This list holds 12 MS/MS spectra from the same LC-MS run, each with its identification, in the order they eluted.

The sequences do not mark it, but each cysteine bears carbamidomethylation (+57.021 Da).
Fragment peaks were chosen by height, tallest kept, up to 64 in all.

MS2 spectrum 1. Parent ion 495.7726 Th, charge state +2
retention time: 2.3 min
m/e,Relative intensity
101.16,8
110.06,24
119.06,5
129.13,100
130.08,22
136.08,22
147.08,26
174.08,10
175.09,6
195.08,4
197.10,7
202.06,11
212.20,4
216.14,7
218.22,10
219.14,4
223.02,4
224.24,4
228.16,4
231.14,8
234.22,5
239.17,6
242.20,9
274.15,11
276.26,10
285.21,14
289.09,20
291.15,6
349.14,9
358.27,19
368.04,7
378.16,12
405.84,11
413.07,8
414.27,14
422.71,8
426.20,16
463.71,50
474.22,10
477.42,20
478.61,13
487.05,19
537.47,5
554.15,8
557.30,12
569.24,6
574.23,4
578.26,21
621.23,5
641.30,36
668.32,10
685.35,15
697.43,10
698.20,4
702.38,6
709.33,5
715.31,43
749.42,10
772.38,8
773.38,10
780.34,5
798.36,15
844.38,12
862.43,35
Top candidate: KLQM[Oxidation]GQAAK
Match probability: 98%
Explained intensity: 36% | Stretches of unproven order: none
Interpreted peaks: 101.16 -> a1, 129.13 -> y1-H2O, 147.08 -> y1, 218.22 -> y2, 242.20 -> b2, 289.09 -> y3, 474.22 -> y5, 487.05 -> parent-H2O^2, 557.30 -> b5-NH3, 574.23 -> b5, 621.23 -> y6, 685.35 -> b6-NH3, 702.38 -> b6, 749.42 -> y7, 773.38 -> b7, 844.38 -> b8, 862.43 -> y8

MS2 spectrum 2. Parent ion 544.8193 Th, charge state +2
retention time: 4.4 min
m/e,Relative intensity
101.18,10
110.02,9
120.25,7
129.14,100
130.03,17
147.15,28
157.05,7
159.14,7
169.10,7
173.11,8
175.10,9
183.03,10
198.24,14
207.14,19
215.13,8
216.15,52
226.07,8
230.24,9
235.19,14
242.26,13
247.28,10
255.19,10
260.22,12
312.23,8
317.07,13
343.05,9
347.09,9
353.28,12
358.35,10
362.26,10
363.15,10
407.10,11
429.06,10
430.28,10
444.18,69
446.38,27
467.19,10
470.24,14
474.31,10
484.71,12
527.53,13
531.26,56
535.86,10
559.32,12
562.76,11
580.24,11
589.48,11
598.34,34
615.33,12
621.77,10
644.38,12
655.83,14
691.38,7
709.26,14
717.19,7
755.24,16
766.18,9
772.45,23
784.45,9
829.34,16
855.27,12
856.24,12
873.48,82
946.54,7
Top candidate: SKTQLSPSIK
Match probability: 99%
Explained intensity: 45% | Stretches of unproven order: S1-K2
Interpreted peaks: 129.14 -> y1-H2O, 147.15 -> y1, 216.15 -> b2, 260.22 -> y2, 317.07 -> b3, 347.09 -> y3, 444.18 -> y4, 531.26 -> y5, 535.86 -> parent-H2O^2, 644.38 -> y6, 772.45 -> y7, 829.34 -> b8, 873.48 -> y8

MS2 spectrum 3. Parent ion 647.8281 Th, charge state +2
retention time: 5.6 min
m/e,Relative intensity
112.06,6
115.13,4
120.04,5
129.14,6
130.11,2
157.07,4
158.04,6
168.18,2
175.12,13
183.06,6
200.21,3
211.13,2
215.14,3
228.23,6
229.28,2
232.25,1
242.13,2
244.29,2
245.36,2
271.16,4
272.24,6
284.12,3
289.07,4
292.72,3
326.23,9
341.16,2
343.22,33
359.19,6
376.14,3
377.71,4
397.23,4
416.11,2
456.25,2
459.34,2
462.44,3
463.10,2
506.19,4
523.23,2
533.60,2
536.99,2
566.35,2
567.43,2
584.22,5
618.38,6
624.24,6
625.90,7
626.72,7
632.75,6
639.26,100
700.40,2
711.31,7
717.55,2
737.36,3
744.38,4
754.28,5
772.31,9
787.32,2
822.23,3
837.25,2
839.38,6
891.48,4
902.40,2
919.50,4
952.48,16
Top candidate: RADLQSTFSGGR
Match probability: 99%
Explained intensity: 71% | Stretches of unproven order: R1-A2
Interpreted peaks: 120.04 -> imm(F), 129.14 -> a1, 157.07 -> y1-H2O, 158.04 -> y1-NH3, 175.12 -> y1, 200.21 -> a2, 215.14 -> y2-NH3, 228.23 -> b2, 271.16 -> y3-H2O, 289.07 -> y3, 326.23 -> b3-NH3, 343.22 -> b3, 359.19 -> y4-NH3, 376.14 -> y4, 506.19 -> y5-NH3, 584.22 -> b5, 624.24 -> y6, 639.26 -> parent-H2O^2, 711.31 -> y7, 744.38 -> a7, 754.28 -> b7-H2O, 772.31 -> b7, 839.38 -> y8, 891.48 -> a8, 919.50 -> b8, 952.48 -> y9

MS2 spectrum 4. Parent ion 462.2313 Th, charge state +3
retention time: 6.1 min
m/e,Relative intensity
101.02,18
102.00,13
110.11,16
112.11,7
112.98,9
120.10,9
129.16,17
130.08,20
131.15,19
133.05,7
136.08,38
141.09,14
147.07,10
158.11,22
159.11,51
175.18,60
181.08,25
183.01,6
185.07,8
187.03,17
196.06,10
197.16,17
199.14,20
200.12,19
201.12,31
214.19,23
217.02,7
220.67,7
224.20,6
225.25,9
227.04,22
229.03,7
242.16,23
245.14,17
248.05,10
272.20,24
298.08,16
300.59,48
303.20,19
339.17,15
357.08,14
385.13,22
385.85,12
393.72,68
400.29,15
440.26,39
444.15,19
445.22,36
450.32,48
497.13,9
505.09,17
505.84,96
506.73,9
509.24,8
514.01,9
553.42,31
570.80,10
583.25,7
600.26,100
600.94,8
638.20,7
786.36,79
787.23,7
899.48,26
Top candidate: EDLQLWCHKR
Match probability: 99%
Explained intensity: 38% | Stretches of unproven order: E1-D2, L3-Q4
Interpreted peaks: 110.11 -> imm(H), 158.11 -> y1-NH3, 159.11 -> imm(W), 175.18 -> y1, 217.02 -> a2, 220.67 -> y3^2, 227.04 -> b2-H2O, 245.14 -> b2, 303.20 -> y2, 440.26 -> y3, 450.32 -> y6^2, 570.80 -> y8^2, 583.25 -> y4-NH3, 600.26 -> y4, 786.36 -> y5, 787.23 -> y5 M+1, 899.48 -> y6

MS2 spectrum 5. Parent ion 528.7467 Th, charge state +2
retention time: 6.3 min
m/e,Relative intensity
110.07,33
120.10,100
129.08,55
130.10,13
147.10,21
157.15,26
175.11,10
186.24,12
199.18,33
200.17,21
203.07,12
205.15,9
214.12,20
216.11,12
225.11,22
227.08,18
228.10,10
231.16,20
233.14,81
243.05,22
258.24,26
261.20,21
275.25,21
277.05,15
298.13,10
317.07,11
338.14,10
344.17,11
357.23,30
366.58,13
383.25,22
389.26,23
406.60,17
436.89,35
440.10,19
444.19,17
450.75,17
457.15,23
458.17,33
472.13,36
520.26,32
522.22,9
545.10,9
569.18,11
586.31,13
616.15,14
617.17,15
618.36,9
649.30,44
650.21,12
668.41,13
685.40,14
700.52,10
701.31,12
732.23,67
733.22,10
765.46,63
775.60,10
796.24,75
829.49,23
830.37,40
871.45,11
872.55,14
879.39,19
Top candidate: LFM[Oxidation]EMNQK
Match probability: 99%
Explained intensity: 35% | Stretches of unproven order: none
Interpreted peaks: 120.10 -> imm(F), 129.08 -> y1-H2O, 147.10 -> y1, 233.14 -> a2, 261.20 -> b2, 275.25 -> y2, 389.26 -> y3, 472.13 -> y7^2, 520.26 -> y4, 649.30 -> y5, 650.21 -> y5 M+1, 668.41 -> b5, 796.24 -> y6

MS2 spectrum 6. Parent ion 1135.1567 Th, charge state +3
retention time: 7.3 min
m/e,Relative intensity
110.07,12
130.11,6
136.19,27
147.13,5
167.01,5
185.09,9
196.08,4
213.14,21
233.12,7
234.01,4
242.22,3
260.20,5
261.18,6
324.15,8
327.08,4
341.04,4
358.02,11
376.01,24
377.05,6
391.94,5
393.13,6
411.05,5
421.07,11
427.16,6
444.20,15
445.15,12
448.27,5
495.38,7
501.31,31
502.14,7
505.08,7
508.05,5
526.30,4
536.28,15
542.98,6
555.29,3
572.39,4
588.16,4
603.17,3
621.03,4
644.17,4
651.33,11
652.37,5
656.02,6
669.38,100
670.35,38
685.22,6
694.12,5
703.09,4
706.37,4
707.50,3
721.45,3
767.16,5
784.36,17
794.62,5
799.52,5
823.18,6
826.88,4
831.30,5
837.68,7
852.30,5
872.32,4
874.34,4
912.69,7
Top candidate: DPYCLGGYHGASHLGGSSCSTCSAHDPAGPSLK
Match probability: 90%
Explained intensity: 60% | Stretches of unproven order: D1-P2, L5-G6, G7-H25, P30-S31
Interpreted peaks: 110.07 -> imm(H), 136.19 -> imm(Y), 147.13 -> y1, 185.09 -> a2, 213.14 -> b2, 260.20 -> y2, 358.02 -> b3-H2O, 376.01 -> b3, 377.05 -> b3 M+1, 444.20 -> y4, 501.31 -> y5, 502.14 -> y5 M+1, 536.28 -> b4, 572.39 -> y6, 651.33 -> y7-H2O, 669.38 -> y7, 670.35 -> y7 M+1, 706.37 -> b6, 784.36 -> y8

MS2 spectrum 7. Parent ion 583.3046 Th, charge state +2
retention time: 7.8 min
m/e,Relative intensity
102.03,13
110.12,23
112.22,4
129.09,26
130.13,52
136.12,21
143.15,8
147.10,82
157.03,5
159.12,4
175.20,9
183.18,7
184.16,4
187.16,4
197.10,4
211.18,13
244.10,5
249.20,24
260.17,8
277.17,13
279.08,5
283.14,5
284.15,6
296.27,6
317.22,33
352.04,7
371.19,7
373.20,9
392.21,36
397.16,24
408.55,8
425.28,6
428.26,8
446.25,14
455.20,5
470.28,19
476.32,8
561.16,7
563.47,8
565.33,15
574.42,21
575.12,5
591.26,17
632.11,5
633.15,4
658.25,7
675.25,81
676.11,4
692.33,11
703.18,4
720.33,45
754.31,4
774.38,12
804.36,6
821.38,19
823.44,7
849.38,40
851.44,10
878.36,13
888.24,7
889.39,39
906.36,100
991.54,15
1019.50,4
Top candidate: RWTFEEGIK
Match probability: 99%
Explained intensity: 48% | Stretches of unproven order: R1-W2, T3-F4
Interpreted peaks: 129.09 -> a1 or y1-H2O, 147.10 -> y1, 159.12 -> imm(W), 260.17 -> y2, 317.22 -> y3, 428.26 -> y4-H2O, 446.25 -> y4, 574.42 -> parent-H2O^2, 591.26 -> b4, 692.33 -> a5, 720.33 -> b5, 821.38 -> a6, 823.44 -> y7, 849.38 -> b6, 878.36 -> a7, 889.39 -> b7-NH3, 906.36 -> b7, 991.54 -> y8-H2O or a8, 1019.50 -> b8

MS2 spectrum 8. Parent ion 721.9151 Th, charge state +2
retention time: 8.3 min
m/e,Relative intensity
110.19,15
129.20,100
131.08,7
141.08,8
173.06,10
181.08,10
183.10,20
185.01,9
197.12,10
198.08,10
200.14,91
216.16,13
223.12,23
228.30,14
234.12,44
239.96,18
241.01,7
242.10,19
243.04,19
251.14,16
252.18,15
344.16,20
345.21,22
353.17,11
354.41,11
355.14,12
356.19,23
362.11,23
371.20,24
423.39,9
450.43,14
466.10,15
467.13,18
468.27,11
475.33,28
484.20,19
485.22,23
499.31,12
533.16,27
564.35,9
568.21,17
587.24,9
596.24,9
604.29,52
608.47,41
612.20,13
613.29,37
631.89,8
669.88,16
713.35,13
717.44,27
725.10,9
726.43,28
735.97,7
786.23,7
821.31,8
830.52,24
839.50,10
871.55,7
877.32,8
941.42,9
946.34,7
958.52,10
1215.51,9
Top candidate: NLKEQIIELQSK
Match probability: 99%
Explained intensity: 51% | Stretches of unproven order: N1-L2, S11-K12
Interpreted peaks: 129.20 -> y1-H2O, 200.14 -> a2, 234.12 -> y2, 344.16 -> y3-H2O, 356.19 -> b3, 362.11 -> y3, 475.33 -> y4, 485.22 -> b4, 587.24 -> y5-NH3, 596.24 -> b5-NH3, 604.29 -> y5, 608.47 -> y10^2, 613.29 -> b5, 717.44 -> y6, 726.43 -> b6, 821.31 -> b7-H2O, 830.52 -> y7, 839.50 -> b7, 958.52 -> y8

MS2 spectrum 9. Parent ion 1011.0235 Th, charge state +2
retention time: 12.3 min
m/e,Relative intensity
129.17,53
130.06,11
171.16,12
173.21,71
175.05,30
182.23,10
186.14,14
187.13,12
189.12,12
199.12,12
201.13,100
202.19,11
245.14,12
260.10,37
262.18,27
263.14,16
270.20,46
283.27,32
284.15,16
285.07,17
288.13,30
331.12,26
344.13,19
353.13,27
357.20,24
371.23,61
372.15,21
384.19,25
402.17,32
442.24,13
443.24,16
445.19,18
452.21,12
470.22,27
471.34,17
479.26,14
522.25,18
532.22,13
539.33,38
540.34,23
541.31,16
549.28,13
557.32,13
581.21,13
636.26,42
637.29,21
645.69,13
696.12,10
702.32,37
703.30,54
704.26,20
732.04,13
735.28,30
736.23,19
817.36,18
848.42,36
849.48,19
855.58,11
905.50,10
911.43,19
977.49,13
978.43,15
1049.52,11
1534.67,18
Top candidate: SLSTVEDLKAEIVSASESR
Match probability: 99%
Explained intensity: 49% | Stretches of unproven order: S1-L2, T4-E6, D7-A10, A15-E17
Interpreted peaks: 173.21 -> a2, 175.05 -> y1, 201.13 -> b2, 245.14 -> y2-NH3, 260.10 -> a3, 262.18 -> y2, 270.20 -> b3-H2O, 288.13 -> b3, 371.23 -> b4-H2O, 372.15 -> b4-H2O M+1, 470.22 -> b5-H2O, 532.22 -> y5-NH3, 549.28 -> y5, 636.26 -> y6, 637.29 -> y6 M+1, 703.30 -> y13^2, 735.28 -> y7, 817.36 -> a8, 848.42 -> y8, 849.48 -> y8 M+1, 911.43 -> y17^2, 977.49 -> y9

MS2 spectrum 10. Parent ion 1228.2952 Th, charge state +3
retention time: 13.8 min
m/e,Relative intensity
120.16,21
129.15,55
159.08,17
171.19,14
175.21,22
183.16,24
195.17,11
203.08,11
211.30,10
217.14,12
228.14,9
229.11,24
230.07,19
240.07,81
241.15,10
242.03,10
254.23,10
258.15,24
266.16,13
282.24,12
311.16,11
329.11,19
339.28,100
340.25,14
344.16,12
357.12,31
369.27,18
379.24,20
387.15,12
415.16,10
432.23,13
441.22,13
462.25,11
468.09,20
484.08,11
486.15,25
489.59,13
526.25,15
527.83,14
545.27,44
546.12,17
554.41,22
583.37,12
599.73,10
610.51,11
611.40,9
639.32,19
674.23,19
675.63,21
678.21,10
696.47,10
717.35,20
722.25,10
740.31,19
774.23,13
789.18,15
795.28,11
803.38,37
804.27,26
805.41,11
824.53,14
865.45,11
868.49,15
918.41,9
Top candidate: GTVVEPLKPPALFLTGAVETETNVDGEDEEIKER
Match probability: 90%
Explained intensity: 44% | Stretches of unproven order: G1-T2, P9-F13, L14-E27, K32-E33
Interpreted peaks: 120.16 -> imm(F), 159.08 -> b2, 175.21 -> y1, 240.07 -> b3-H2O, 258.15 -> b3, 339.28 -> b4-H2O, 357.12 -> b4, 415.16 -> y3-NH3, 432.23 -> y3, 486.15 -> b5, 545.27 -> y4, 546.12 -> y4 M+1, 583.37 -> b6, 674.23 -> y5, 675.63 -> b13^2, 696.47 -> b7, 803.38 -> y6, 824.53 -> b8, 918.41 -> y7

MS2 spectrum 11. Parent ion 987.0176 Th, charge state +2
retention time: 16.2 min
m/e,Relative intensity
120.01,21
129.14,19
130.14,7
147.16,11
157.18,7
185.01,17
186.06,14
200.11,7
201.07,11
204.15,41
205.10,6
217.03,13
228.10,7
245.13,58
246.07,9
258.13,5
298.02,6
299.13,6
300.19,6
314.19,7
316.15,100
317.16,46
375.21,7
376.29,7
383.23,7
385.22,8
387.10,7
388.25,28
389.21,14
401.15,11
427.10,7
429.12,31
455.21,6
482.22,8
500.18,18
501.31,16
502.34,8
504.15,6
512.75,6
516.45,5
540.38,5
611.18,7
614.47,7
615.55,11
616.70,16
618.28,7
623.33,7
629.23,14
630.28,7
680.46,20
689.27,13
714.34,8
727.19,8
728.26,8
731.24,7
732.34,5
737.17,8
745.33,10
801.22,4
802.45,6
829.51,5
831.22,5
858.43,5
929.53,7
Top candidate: DEALAEVKDMEQLLALGK
Match probability: 99%
Explained intensity: 53% | Stretches of unproven order: K8-Q12, A15-L16
Interpreted peaks: 129.14 -> y1-H2O, 147.16 -> y1, 204.15 -> y2, 217.03 -> a2, 245.13 -> b2, 298.02 -> b3-H2O, 316.15 -> b3, 388.25 -> y4, 401.15 -> a4, 429.12 -> b4, 482.22 -> b5-H2O, 500.18 -> b5, 501.31 -> y5, 611.18 -> b6-H2O, 614.47 -> y6, 623.33 -> y11^2, 629.23 -> b6, 630.28 -> b6 M+1, 680.46 -> b12^2, 728.26 -> b7, 929.53 -> y17^2

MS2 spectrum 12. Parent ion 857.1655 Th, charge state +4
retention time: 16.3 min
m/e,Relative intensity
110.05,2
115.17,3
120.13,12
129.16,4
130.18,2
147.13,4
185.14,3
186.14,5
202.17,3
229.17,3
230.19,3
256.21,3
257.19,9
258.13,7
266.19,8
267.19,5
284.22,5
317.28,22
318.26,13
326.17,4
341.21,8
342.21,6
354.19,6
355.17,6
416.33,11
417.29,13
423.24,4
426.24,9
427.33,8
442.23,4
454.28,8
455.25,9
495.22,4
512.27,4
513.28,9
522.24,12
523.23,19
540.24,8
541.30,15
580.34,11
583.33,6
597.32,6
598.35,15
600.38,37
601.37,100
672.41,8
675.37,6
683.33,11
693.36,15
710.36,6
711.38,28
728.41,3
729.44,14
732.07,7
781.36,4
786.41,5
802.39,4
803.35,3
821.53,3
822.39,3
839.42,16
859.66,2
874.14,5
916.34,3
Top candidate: PCGEDWLSHPLGIVQGFFAQNGVNPDWEKK
Match probability: 90%
Explained intensity: 11% | Stretches of unproven order: P1-G16, F17-V23, P25-K29
Interpreted peaks: 110.05 -> imm(H), 120.13 -> imm(F), 147.13 -> y1, 257.19 -> y2-H2O, 426.24 -> b4-H2O, 693.36 -> y12^2 or y18^3, 802.39 -> y6, 803.35 -> y6 M+1, 874.14 -> b16^2, 916.34 -> y7

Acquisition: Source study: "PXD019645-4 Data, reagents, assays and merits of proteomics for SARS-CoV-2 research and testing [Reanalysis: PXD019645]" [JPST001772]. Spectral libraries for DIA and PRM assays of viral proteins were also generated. Cell lysates digested, fractionated, analysed by LC-MS/MS on an Orbitrap Fusion Lumos. Proteolytic enzyme: trypsin. Instrument of acquisition: Orbitrap Fusion Lumos. MS2 resolution: low (0.5 m/z tolerance).